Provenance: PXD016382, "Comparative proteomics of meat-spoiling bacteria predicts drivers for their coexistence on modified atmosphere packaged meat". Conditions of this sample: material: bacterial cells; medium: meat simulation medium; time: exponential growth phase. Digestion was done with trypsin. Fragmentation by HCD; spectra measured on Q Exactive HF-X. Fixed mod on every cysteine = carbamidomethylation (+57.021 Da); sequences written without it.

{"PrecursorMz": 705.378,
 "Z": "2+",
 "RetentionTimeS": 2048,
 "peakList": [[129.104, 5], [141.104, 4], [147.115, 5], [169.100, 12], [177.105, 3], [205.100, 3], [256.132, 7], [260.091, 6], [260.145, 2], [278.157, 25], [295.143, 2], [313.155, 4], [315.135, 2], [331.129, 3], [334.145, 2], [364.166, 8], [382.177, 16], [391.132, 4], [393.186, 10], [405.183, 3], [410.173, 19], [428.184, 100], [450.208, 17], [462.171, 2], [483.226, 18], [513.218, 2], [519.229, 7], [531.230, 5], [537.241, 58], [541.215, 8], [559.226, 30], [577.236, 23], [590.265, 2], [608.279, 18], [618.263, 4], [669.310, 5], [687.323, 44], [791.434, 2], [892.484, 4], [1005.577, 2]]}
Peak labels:
m/z 147.115: y1+ +K
m/z 791.434: y7+
m/z 892.484: y8+ +T
m/z 1005.577: y9+ +L
m/z 205.100: b2+ +GF
m/z 334.145: b3+ +E
m/z 405.183: b4+ +A
m/z 129.104: y1-H2O+
m/z 177.105: a2+
Leading candidate: GFEALTTDKTQAK, 0.90
Share of listed intensity explained: 6% | Bond coverage: 6 of 12 | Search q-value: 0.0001 | Residues the ladder does not order: G1-F2, T7-A12